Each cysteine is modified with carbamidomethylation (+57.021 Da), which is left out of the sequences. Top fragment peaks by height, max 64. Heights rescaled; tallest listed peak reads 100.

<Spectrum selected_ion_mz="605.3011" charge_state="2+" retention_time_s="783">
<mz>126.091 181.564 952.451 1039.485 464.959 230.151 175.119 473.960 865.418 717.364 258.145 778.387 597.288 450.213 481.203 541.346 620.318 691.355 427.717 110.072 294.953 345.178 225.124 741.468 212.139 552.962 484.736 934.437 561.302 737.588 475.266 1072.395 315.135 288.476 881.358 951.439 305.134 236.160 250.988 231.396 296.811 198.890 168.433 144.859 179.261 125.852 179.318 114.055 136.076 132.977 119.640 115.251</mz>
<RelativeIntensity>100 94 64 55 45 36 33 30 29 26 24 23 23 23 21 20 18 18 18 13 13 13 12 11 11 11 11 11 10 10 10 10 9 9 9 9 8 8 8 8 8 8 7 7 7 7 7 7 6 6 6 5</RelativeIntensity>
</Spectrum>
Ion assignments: 175.12 [y1]; 450.21 [y4]; 620.32 [y5]; 691.36 [y6]; 778.39 [y7]; 865.42 [y8]; 952.45 [y9]; 1039.49 [y10]; 258.15 [b2]; 345.18 [b3]; 934.44 [y9-H2O]; 230.15 [a2]; 126.09 [imm(K(ac)-NH3)]
Interpretation: K[Acetyl]SSSSAK[Acetyl]GMSR - 90%
Modifications: acetylation on K1 and acetylation on K7; Calculated monoisotopic mass: 1208.5819 Da; Precursor mass error: +4.7 ppm; Intensity explained: 45%; Bond coverage: 8 of 10; Order not shown by the fragments: G8-S10

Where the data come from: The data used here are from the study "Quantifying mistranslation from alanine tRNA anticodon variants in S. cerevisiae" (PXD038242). In terms of species, the sample is from Saccharomyces cerevisiae. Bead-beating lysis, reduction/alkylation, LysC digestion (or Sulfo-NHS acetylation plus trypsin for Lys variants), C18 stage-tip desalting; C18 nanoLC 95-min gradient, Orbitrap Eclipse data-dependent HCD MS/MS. The digesting enzyme was trypsin. The instrument in this experiment was Orbitrap Eclipse; ions were fragmented by HCD.